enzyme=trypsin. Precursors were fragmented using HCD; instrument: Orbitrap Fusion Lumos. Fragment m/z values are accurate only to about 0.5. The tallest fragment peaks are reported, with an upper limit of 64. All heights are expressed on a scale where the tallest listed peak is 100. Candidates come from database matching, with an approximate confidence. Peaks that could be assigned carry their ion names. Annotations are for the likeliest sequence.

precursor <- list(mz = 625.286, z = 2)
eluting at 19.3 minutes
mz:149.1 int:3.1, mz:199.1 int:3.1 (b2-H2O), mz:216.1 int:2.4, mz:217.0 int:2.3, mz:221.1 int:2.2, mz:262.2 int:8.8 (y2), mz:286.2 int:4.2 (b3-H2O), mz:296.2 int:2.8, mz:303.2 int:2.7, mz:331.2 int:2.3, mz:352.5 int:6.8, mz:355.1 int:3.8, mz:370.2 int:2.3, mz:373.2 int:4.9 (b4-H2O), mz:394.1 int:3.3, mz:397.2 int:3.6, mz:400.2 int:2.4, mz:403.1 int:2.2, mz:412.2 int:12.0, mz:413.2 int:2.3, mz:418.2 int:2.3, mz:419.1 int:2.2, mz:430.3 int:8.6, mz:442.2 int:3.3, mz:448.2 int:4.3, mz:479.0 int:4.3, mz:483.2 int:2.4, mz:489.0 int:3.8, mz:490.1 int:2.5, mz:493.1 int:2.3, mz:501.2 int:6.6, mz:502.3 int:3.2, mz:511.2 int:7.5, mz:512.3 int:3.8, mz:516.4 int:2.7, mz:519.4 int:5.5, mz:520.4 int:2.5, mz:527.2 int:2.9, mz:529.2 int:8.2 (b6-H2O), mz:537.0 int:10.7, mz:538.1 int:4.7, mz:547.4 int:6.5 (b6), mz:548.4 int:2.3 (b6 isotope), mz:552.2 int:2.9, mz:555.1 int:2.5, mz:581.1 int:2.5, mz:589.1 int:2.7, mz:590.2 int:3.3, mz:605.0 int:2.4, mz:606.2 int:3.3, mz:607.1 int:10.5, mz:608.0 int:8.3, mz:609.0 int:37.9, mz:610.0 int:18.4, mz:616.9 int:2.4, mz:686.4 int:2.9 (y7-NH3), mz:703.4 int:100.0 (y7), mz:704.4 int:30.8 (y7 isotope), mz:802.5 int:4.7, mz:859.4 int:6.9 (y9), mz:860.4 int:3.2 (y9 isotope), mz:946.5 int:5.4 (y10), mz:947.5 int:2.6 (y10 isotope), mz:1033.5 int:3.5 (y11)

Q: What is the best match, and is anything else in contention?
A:
#1 ESSSGVPGTADSR: 99%

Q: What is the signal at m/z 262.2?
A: The peak at m/z 262.2 belongs to y2, i.e. the last 2 residues (SR), charge 1+.

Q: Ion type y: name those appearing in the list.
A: y2, y7, y9, y10 and y11.

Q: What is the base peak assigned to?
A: m/z 703.4, ion y7, the last 7 residues (PGTADSR), charge 1+.